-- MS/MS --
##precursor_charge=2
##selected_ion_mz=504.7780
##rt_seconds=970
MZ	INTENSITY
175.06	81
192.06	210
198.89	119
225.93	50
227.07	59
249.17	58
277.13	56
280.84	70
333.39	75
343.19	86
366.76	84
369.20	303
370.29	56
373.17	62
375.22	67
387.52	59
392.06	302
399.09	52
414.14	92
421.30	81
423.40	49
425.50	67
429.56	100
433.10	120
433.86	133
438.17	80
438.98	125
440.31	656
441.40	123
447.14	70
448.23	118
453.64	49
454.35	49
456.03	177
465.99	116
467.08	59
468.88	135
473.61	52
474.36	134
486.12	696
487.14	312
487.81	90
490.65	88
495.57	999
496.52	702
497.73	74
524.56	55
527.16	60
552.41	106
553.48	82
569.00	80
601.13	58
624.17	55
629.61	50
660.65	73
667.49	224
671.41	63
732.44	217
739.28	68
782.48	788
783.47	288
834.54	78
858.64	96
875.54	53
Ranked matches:
1. IIDNIAGHR, probability 90%
Elemental formula: C43H73N15O13 | Precursor error: -9.7 ppm | From protein: GntR family transcriptional regulator (CPZ25_010585, A0A4P9C8E7) | Residues: 194-202 | Neutral mass: 1007.541 Da | Order not fixed by the main ion series: N4-I5, G7-H8
Ion assignments: 175.06 -> y1+ | 369.20 -> y3+ | 440.31 -> y4+ | 667.49 -> y6+ | 782.48 -> y7+ | 392.06 -> y7++ | 448.23 -> y8++ | 227.07 -> b2+ | 834.54 -> b8+ | 423.40 -> y4-NH3+ | 438.17 -> b4-H2O+ | 552.41 -> b5-NH3+ | 495.57 -> precursor-H2O++ | 370.29 -> y3+ M+1 | 441.40 -> y4+ M+1 | 783.47 -> y7+ M+1

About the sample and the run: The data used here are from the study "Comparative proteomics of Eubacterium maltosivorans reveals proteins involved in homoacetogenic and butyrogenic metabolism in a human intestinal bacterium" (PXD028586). Species of origin: Eubacterium maltosivorans. Sample conditions: material: cells; time: late exponential phase. The protease here was trypsin. Tandem mass spectra were obtained on LTQ Orbitrap by means of CID fragmentation. Low-resolution MS/MS; allow 0.5 m/z on fragment masses.